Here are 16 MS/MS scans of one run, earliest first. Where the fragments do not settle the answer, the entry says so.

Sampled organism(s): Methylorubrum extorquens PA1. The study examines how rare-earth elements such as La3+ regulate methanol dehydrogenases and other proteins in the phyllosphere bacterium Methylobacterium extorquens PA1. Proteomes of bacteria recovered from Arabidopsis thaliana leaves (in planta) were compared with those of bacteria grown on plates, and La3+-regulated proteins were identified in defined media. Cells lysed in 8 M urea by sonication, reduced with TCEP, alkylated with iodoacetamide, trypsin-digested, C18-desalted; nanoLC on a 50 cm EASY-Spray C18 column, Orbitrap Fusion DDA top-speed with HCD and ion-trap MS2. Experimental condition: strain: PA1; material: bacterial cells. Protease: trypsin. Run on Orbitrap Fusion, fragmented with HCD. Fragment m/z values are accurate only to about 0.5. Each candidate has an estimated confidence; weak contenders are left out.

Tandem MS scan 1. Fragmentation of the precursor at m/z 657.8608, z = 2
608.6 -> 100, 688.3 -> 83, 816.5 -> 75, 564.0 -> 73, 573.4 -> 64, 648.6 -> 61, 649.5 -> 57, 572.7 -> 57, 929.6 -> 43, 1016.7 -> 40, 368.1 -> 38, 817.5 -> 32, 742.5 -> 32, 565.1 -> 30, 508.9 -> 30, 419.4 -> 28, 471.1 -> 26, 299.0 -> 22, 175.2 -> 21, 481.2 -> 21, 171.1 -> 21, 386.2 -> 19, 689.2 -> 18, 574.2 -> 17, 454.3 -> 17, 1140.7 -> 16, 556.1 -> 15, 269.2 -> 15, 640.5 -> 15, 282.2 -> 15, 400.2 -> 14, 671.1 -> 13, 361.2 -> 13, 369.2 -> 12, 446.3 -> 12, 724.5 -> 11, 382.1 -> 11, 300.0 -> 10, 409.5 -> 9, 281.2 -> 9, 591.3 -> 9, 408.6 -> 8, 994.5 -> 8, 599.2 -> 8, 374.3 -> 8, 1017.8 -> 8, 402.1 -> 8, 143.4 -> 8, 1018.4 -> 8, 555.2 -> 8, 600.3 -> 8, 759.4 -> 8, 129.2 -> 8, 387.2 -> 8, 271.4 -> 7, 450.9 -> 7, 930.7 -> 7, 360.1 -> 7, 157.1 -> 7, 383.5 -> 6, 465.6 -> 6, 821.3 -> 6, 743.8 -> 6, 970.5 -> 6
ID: VAQSIKDQAAQR
Certainty: confident
What each peak is: 608.6: y11(2+), 688.3: y6, 816.5: y7, 573.4: y5, 648.6: parent-H2O(2+), 572.7: y10(2+), 929.6: y8, 1016.7: y9, 817.5: y7 iso1, 742.5: b7, 508.9: y9(2+), 175.2: y1, 171.1: b2, 386.2: b4, 689.2: y6 iso1, 1140.7: b11, 282.2: b3-NH3, 724.5: b7-H2O, 281.2: b3-H2O, 994.5: b10-H2O, 374.3: y3, 1017.8: y9 iso1, 271.4: a3, 930.7: y8 iso1, 157.1: y1-H2O

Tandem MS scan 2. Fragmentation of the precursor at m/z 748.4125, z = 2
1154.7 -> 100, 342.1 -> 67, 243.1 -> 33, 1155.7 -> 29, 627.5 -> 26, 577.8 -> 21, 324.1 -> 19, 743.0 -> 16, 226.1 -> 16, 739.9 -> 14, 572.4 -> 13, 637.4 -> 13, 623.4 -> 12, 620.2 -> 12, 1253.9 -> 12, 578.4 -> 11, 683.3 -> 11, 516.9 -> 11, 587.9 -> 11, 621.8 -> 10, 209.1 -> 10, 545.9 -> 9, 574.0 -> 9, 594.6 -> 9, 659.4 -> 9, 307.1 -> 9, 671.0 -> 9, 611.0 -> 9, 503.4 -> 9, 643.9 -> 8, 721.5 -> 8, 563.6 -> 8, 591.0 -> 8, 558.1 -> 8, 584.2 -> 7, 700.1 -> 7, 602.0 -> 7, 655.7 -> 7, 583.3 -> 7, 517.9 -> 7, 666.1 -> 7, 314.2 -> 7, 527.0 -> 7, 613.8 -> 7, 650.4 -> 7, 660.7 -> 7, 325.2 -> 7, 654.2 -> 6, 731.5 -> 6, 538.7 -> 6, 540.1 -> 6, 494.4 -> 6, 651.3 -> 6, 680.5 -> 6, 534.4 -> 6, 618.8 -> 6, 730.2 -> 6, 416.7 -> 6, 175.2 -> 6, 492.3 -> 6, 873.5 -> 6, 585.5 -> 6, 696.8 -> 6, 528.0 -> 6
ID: NKVPALNAC[+57.0215]PQKR
Certainty: fairly confident
What each peak is: 1154.7: y10, 342.1: b3, 243.1: b2, 1155.7: y10 iso1, 627.5: y11(2+), 577.8: y10(2+), 324.1: b3-H2O, 226.1: b2-NH3, 623.4: b6, 1253.9: y11, 314.2: a3, 175.2: y1, 492.3: b5-H2O, 873.5: y7

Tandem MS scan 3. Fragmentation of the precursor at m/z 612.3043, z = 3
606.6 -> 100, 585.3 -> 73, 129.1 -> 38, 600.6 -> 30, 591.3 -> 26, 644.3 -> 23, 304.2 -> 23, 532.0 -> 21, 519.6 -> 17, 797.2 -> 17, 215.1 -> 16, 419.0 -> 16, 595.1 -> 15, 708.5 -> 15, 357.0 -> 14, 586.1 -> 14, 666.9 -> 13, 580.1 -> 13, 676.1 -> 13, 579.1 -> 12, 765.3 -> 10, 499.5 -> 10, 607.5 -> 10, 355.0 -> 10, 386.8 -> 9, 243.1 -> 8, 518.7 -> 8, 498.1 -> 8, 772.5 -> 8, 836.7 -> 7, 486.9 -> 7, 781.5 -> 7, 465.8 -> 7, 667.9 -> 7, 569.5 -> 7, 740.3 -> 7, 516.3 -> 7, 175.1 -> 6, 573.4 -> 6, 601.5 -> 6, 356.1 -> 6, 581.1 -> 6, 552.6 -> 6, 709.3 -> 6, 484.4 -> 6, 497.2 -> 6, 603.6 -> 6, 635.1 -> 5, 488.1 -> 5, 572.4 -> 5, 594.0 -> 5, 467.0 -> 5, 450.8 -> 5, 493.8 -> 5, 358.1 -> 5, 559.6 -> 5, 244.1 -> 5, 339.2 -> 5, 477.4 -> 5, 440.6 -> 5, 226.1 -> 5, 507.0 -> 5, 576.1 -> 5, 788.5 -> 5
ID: ELNKQADSIKQM[+15.9949]EER
Certainty: confident
What each peak is: 606.6: parent-H2O(3+), 585.3: a5, 304.2: y2, 797.2: y13(2+), 215.1: a2, 708.5: y5, 357.0: b3, 666.9: y11-H2O(2+), 580.1: y4, 676.1: y11(2+), 243.1: b2, 518.7: y8(2+), 175.1: y1, 581.1: y4 iso1, 709.3: y5 iso1, 339.2: b3-H2O

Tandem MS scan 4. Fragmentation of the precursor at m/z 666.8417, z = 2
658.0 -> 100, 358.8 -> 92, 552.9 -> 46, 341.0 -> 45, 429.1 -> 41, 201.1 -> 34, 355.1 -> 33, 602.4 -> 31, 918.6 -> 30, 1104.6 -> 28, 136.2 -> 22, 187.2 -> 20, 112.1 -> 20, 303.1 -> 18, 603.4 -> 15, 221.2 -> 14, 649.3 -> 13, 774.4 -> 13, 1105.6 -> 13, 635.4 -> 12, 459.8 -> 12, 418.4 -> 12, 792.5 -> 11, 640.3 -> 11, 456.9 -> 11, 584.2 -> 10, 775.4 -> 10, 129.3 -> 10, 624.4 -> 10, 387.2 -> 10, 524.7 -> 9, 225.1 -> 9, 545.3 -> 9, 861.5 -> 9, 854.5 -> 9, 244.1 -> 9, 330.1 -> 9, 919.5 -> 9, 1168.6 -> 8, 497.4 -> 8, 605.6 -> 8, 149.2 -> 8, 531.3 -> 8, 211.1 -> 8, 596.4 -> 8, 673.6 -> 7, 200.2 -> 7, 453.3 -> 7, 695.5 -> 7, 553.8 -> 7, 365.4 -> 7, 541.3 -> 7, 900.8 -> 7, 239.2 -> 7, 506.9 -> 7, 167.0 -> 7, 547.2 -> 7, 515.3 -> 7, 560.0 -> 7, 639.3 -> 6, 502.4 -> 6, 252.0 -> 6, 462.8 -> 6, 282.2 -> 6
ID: EVGEGSTAALDRK
Certainty: confident
What each peak is: 658.0: parent-H2O(2+), 552.9: y11(2+), 201.1: a2, 602.4: y5, 918.6: y9, 1104.6: y11, 303.1: y2, 603.4: y5 iso1, 774.4: y7, 1105.6: y11 iso1, 459.8: y9(2+), 418.4: y3, 387.2: a4, 524.7: y10(2+), 861.5: y8, 919.5: y9 iso1, 1168.6: b12-H2O, 531.3: y4, 211.1: b2-H2O, 673.6: y6, 541.3: b6-H2O, 515.3: y10-H2O(2+)

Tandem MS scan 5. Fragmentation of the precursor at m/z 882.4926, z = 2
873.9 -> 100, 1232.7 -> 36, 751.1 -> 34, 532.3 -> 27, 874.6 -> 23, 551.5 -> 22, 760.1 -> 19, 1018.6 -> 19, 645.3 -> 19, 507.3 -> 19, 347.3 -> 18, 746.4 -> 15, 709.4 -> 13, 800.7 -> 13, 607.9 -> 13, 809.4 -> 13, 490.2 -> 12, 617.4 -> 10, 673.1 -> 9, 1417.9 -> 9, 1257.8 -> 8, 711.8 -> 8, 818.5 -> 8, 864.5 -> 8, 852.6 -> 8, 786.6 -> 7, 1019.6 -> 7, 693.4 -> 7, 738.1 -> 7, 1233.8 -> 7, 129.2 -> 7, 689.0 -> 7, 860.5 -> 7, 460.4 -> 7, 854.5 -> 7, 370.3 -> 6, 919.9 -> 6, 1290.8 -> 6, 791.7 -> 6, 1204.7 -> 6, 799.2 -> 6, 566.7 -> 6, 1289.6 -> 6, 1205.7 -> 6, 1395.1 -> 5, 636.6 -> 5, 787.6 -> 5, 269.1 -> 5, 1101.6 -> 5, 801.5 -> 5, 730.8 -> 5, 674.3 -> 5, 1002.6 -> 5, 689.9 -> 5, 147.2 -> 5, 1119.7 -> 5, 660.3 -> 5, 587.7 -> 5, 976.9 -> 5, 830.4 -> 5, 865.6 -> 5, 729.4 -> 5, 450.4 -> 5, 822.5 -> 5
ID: RVNHPSEVVTIGQTVK
Certainty: confident
What each peak is: 873.9: parent-H2O(2+), 1232.7: b11, 751.1: b14-H2O(2+), 532.3: y5, 551.5: b10-H2O(2+), 760.1: b14(2+), 1018.6: b9, 645.3: y6, 507.3: b4, 347.3: y3, 746.4: y7, 709.4: b13(2+), 490.2: b4-NH3, 1417.9: b13, 1257.8: y12, 1019.6: b9 iso1, 1233.8: b11 iso1, 370.3: b3, 1204.7: a11, 1289.6: b12, 1101.6: b10-H2O, 147.2: y1, 1119.7: b10, 729.4: y7-NH3

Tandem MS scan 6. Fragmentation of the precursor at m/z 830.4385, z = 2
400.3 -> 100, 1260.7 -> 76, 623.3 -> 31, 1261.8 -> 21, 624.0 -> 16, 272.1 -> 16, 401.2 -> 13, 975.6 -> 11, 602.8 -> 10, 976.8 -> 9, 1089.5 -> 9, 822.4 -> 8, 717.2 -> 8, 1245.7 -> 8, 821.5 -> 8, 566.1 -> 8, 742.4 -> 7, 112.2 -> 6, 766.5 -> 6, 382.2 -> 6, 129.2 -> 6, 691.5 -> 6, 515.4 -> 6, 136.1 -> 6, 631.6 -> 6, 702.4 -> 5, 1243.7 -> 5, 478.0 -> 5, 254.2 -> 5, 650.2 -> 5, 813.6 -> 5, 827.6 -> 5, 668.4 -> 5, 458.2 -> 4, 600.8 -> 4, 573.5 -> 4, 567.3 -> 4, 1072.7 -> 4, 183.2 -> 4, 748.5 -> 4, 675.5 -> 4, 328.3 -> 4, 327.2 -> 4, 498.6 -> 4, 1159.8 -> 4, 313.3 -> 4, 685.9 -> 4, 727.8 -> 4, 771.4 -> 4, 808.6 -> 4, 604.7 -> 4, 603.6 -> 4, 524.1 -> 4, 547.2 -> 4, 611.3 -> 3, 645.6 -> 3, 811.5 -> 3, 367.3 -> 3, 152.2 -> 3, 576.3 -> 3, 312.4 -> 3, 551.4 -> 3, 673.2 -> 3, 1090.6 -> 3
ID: KVLTENPSEFDPRK
Certainty: fairly confident
What each peak is: 400.3: y3, 1260.7: b11, 1261.8: b11 iso1, 401.2: y3 iso1, 975.6: y8, 1089.5: y9, 822.4: parent-NH3(2+), 717.2: y12(2+), 766.5: y13(2+), 382.2: y3-H2O, 129.2: y1-H2O, 515.4: y4, 1243.7: b11-NH3, 668.4: b6-NH3, 313.3: a3, 1090.6: y9 iso1

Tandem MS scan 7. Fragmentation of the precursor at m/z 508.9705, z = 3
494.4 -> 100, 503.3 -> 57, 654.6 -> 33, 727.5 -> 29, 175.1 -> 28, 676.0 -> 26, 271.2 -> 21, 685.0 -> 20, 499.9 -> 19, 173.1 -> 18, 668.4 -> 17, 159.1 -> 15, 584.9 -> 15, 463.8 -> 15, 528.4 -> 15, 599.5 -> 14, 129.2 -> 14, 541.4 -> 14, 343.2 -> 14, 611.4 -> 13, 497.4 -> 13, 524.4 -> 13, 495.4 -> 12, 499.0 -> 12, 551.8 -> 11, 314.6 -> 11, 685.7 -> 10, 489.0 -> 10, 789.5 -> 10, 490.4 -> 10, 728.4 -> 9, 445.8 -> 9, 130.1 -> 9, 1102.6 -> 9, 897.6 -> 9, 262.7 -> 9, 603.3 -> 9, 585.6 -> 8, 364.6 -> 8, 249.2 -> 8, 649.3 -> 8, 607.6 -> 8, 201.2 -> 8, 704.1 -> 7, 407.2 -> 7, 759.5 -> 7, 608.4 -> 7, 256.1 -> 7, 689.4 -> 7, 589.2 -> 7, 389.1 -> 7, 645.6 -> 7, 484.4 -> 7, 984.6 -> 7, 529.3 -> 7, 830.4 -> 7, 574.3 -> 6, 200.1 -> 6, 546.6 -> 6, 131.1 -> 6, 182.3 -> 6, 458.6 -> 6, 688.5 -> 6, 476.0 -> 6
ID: TVRIEQIGSPIRR
Certainty: confident
What each peak is: 503.3: parent-H2O(3+), 727.5: b6, 175.1: y1, 676.0: b12(2+), 271.2: y4(2+), 173.1: a2, 668.4: y6-NH3, 584.9: y10(2+), 463.8: y8(2+), 528.4: y9(2+), 599.5: b5, 541.4: y4, 343.2: y6(2+), 611.4: y5-NH3, 524.4: y4-NH3, 728.4: b6 iso1, 897.6: b8, 364.6: b6(2+), 201.2: b2, 984.6: b9

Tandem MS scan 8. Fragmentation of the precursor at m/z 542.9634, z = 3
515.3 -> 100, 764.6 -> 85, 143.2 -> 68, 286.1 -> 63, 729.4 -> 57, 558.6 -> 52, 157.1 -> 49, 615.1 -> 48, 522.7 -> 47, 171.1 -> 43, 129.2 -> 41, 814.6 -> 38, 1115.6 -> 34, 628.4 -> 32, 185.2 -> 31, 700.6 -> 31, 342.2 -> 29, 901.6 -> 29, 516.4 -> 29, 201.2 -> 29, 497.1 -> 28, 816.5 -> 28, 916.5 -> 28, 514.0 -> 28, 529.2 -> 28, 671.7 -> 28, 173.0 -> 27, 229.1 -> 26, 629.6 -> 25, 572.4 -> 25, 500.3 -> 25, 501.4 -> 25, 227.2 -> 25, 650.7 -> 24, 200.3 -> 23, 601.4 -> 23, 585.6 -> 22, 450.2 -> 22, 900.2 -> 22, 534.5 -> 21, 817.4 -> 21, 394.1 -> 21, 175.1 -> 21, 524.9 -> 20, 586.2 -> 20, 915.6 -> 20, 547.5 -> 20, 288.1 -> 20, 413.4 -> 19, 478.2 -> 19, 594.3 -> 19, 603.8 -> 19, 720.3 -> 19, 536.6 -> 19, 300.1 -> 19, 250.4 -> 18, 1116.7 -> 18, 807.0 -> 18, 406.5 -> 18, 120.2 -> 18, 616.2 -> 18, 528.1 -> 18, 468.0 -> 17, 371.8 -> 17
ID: VADIIAETADIPRDK
Certainty: confident
What each peak is: 515.3: y4, 764.6: y14(2+), 143.2: a2, 286.1: b3, 558.6: y10(2+), 615.1: y11(2+), 522.7: y9(2+), 171.1: b2, 129.2: y1-H2O, 814.6: y7, 1115.6: y10, 628.4: y5, 516.4: y4 iso1, 671.7: y12(2+), 500.3: b10(2+), 915.6: y8, 1116.7: y10 iso1

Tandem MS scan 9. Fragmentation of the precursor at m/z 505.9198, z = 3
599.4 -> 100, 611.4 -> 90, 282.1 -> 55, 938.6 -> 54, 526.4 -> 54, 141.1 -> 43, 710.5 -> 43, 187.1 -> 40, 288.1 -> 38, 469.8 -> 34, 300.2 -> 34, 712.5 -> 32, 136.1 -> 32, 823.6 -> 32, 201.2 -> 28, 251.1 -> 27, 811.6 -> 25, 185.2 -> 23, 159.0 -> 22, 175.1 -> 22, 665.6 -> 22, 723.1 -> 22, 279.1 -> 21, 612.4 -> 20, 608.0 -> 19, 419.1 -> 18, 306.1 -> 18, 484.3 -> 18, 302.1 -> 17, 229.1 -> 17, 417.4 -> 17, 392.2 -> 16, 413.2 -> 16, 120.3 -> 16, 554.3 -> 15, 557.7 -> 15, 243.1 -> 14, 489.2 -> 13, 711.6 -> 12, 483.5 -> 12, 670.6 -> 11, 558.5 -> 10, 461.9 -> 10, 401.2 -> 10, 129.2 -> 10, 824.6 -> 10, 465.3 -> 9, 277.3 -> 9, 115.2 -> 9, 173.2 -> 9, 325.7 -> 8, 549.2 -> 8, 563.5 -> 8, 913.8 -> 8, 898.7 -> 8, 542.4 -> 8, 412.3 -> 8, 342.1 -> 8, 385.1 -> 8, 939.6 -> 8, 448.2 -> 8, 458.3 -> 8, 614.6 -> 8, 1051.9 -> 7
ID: ADDYIDLVGHLER
Certainty: confident
What each peak is: 611.4: y5, 938.6: y8, 526.4: y9(2+), 710.5: y6, 187.1: b2, 469.8: y8(2+), 136.1: immonium Y, 823.6: y7, 159.0: a2, 175.1: y1, 665.6: y11(2+), 723.1: y12(2+), 612.4: y5 iso1, 608.0: y10(2+), 302.1: b3, 417.4: y3, 554.3: y4, 711.6: y6 iso1, 824.6: y7 iso1, 465.3: b4, 412.3: y7(2+), 939.6: y8 iso1, 448.2: b4-NH3

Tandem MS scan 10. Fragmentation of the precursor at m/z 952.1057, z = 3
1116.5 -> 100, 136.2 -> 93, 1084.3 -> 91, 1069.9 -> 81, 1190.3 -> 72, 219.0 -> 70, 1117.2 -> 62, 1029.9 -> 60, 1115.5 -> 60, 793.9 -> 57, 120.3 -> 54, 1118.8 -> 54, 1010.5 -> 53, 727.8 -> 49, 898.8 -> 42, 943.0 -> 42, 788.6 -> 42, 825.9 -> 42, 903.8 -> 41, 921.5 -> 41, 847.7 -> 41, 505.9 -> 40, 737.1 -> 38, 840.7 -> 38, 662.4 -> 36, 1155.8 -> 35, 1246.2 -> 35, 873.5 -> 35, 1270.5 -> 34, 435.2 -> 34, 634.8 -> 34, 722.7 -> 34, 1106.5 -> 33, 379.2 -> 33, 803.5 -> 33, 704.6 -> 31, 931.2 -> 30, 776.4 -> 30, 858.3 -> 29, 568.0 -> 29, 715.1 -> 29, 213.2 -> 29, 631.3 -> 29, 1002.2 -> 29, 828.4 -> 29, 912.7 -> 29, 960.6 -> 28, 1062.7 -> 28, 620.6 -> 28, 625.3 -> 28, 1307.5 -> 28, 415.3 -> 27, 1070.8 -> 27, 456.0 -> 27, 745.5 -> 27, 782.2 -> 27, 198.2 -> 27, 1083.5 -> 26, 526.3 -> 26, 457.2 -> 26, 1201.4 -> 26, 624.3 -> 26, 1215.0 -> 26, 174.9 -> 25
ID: FAVC[+57.0215]FPNGC[+57.0215]FAEAGGVSNELM[+15.9949]TGFKK
Certainty: tentative
What each peak is: 1115.5: y21(2+), 120.3: immonium F, 727.8: y6 or b13-H2O(2+), 840.7: y7, 625.3: b5, 1083.5: y9

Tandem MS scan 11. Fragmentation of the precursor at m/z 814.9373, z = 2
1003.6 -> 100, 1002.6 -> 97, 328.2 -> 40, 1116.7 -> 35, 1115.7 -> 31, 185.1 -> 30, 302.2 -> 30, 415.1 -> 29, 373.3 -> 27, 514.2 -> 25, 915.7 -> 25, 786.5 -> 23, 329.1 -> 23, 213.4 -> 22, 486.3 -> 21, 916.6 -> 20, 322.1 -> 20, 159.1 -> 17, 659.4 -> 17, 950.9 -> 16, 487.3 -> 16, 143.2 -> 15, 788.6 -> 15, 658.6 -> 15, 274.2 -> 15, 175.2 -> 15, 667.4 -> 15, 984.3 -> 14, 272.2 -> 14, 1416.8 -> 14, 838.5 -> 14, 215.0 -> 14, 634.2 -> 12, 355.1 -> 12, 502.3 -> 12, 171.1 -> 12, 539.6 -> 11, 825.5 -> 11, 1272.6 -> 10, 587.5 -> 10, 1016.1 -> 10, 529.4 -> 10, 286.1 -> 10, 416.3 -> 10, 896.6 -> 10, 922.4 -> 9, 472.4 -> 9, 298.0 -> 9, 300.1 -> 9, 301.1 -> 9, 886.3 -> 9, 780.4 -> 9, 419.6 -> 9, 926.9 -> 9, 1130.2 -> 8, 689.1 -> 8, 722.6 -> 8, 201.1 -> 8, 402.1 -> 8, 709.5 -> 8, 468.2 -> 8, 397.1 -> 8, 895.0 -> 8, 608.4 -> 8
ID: IVDWLSEQADVVVR
Certainty: confident
What each peak is: 1002.6: y9, 328.2: b3, 1115.7: y10, 185.1: a2, 373.3: y3, 514.2: b4, 915.7: y8, 786.5: y7, 213.4: b2, 486.3: a4, 159.1: immonium W, 274.2: y2, 175.2: y1, 1416.8: y12, 825.5: b7-H2O, 587.5: y5, 472.4: y4

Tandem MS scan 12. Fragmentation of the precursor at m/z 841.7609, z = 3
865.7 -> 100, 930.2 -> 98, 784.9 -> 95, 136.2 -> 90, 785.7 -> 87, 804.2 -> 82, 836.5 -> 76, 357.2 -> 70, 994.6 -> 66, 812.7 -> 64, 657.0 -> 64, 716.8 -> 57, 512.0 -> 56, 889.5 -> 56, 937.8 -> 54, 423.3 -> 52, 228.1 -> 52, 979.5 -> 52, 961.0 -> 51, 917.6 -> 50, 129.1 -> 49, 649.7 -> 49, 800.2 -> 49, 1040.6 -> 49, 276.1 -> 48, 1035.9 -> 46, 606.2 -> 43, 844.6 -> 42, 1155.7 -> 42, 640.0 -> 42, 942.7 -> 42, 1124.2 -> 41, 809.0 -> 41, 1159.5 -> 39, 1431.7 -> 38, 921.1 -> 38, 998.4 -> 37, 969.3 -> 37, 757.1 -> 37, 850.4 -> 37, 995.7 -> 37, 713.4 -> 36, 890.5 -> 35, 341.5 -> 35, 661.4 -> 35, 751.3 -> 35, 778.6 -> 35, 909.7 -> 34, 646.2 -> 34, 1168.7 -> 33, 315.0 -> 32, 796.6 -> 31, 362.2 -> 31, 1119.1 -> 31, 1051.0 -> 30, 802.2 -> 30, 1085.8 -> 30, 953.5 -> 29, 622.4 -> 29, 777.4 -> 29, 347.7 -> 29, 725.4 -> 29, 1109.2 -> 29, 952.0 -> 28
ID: LGHDIEELGGAYIDSLGHAGMLVR
Certainty: fairly confident
What each peak is: 865.7: y17(2+), 930.2: y18(2+), 136.2: immonium Y, 804.2: y23(3+), 994.6: y19(2+), 716.8: y13(2+), 423.3: b4, 1040.6: y10, 1155.7: y11, 809.0: y16(2+), 1431.7: y13, 646.2: y6, 1051.0: y20(2+), 953.5: y9

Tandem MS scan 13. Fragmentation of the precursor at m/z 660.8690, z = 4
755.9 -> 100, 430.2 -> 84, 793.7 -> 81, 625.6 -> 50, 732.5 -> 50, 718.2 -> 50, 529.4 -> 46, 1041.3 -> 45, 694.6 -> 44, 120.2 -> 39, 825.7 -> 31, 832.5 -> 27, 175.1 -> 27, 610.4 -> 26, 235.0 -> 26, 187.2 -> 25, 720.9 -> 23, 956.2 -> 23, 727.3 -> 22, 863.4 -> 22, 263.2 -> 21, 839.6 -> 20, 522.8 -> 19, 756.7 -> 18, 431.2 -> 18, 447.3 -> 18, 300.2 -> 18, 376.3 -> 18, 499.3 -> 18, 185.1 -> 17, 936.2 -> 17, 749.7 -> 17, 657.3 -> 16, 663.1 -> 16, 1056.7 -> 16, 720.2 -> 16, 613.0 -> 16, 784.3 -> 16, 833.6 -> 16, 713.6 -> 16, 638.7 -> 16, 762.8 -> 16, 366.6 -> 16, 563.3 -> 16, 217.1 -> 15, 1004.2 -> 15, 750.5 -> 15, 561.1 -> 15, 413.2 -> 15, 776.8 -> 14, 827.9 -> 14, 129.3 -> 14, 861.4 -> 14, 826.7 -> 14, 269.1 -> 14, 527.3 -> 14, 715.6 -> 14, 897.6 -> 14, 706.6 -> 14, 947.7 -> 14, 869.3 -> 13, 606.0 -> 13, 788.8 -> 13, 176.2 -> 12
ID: FDLALGLNAAGKREEAVDQLVAIAR
Certainty: confident
What each peak is: 755.9: y22(3+), 430.2: y4, 793.7: b15(2+) or y23(3+), 732.5: y21(3+), 529.4: y5, 1041.3: y20(2+), 694.6: y20(3+), 120.2: immonium F, 175.1: y1, 235.0: a2, 956.2: y18(2+), 863.4: y16(2+), 263.2: b2, 431.2: y4 iso1, 447.3: b4, 376.3: b3, 936.2: b18(2+), 657.3: y12(2+), 1056.7: b20(2+), 827.9: y15(2+)

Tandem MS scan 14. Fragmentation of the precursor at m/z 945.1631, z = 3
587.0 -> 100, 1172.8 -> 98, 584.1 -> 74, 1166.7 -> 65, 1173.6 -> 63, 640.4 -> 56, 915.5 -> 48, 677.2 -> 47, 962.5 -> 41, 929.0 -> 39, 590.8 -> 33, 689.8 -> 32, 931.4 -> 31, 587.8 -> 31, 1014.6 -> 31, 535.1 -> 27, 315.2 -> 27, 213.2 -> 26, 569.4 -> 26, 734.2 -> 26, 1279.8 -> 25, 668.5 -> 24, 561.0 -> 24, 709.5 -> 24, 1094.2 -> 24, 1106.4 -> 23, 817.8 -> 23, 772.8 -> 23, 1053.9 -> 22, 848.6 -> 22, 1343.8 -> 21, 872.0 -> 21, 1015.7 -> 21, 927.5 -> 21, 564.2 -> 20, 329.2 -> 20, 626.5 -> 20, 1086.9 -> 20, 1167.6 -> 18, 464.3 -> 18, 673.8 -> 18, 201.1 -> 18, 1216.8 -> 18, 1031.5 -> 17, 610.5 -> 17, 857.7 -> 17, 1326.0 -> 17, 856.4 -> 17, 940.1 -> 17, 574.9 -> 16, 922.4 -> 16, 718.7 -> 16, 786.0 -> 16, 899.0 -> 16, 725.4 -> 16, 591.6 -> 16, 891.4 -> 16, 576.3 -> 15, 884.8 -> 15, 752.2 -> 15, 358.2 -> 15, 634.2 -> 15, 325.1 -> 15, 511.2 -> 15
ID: IVSLC[+57.0215]ATHAVGGLVIGLPLNMDGSEGPR
Certainty: fairly confident
What each peak is: 587.0: y11(2+), 1172.8: y11, 584.1: b12(2+), 1166.7: b12, 1173.6: y11 iso1, 640.4: b13(2+), 962.5: y9, 689.8: b14(2+), 213.2: b2, 1279.8: b13, 848.6: y8, 329.2: y3, 626.5: b6-H2O, 1167.6: b12 iso1

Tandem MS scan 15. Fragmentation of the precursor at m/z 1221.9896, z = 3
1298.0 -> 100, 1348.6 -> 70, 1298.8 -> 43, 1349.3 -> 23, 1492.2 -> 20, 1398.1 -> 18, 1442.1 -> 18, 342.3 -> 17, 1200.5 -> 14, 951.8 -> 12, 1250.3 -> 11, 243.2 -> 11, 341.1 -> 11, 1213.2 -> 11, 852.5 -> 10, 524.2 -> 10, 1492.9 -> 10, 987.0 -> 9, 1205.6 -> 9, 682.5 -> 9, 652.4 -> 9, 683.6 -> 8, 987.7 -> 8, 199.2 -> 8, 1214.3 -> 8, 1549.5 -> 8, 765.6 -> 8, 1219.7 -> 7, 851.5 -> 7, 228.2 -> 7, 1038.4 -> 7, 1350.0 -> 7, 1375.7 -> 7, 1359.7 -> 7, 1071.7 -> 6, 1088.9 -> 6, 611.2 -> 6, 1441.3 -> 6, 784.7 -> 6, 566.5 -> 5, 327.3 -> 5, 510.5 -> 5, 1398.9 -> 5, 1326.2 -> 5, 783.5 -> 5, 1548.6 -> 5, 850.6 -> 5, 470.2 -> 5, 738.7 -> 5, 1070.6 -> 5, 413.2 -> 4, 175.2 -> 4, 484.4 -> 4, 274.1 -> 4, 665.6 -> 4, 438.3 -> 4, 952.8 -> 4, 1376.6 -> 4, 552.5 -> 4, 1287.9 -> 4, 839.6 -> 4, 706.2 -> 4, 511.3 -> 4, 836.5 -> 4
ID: IEVVQLTSVTPPPEVRPAFIDVNAAQQYAQQVR
Certainty: fairly confident
What each peak is: 1298.0: y23(2+), 1348.6: y24(2+), 1492.2: y27(2+), 1398.1: y25(2+), 342.3: b3, 1200.5: y21(2+), 243.2: b2, 852.5: b8-H2O, 682.5: b6, 765.6: b7-H2O, 1038.4: y18(2+), 1375.7: y12, 1441.3: y26(2+), 783.5: b7, 1548.6: y28(2+), 1070.6: b10, 175.2: y1, 274.1: y2, 1376.6: y12 iso1, 552.5: b5-NH3

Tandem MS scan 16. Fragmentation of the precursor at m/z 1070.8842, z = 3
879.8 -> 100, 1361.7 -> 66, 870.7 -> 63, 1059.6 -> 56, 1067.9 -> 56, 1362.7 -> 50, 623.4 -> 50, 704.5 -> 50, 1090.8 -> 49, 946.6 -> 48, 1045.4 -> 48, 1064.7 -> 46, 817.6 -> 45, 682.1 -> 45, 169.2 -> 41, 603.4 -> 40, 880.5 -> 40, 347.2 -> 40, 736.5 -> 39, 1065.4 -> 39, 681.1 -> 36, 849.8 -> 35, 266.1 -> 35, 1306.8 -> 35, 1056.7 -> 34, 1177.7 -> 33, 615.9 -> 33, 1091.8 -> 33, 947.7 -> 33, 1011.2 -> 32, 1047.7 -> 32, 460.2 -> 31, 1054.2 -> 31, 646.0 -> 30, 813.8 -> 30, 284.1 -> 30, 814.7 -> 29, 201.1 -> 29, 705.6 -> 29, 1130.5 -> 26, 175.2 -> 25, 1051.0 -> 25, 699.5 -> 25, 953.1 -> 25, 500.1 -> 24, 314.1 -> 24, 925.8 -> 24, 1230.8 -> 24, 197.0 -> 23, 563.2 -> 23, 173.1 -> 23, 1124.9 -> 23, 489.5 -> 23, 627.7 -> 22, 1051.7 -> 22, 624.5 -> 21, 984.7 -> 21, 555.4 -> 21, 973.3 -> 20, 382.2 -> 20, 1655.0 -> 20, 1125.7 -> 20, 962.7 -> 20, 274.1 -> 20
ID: MPAIVDHEPADGGAPVSLFESGAILLYLAEK
Certainty: fairly confident
What each peak is: 879.8: b18(2+), 1361.7: b14, 870.7: b18-H2O(2+), 1362.7: b14 iso1, 623.4: y5, 1090.8: y10, 347.2: y3, 736.5: y6, 1306.8: y12, 1177.7: y11, 1091.8: y10 iso1, 460.2: y4, 646.0: b13(2+), 201.1: a2, 953.1: b19(2+), 925.8: y17(2+), 1124.9: b23(2+), 624.5: y5 iso1, 962.7: y8